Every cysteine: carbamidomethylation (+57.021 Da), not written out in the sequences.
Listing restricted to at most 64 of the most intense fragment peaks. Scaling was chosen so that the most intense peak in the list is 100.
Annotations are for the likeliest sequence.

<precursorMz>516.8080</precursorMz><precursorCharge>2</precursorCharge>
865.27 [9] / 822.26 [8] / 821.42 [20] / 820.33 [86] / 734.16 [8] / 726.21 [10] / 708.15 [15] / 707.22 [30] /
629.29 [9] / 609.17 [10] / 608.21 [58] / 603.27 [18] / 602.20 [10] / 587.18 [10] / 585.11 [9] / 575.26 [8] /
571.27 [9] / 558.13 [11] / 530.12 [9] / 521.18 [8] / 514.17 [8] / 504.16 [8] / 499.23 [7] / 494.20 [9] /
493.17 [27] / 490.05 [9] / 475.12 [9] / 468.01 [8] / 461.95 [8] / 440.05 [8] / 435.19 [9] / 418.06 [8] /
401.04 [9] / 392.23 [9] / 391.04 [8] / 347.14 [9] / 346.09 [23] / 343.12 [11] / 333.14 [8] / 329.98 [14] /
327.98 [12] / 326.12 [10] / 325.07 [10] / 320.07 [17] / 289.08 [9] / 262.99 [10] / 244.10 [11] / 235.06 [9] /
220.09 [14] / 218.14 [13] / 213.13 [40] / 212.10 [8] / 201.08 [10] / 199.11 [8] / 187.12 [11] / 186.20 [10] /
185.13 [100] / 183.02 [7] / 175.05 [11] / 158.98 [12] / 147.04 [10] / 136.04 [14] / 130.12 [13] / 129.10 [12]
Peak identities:
m/z 147.04: y1
m/z 185.13: a2
m/z 201.08: y2-NH3
m/z 213.13: b2
m/z 218.14: y2
m/z 289.08: y3
m/z 326.12: b3
m/z 346.09: y4
m/z 493.17: y5
m/z 494.20: y5 isotope
m/z 608.21: y6
m/z 609.17: y6 isotope
m/z 707.22: y7
m/z 708.15: y7 isotope
m/z 820.33: y8
m/z 821.42: y8 isotope
Best hit: LVLVDFGAAK
Probability correct: 99%
Not ruled out: -
Chemical formula: C49H81N11O13
Share of listed intensity explained: 50%
Precursor neutral mass: 1031.601 Da

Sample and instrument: Sample source (organism): Trichodesmium erythraeum IMS101. Sample conditions: strain: IMS101. Cleavage enzyme: trypsin. Spectra were acquired on Orbitrap Fusion. Expect fragment mass errors of up to 0.5 m/z.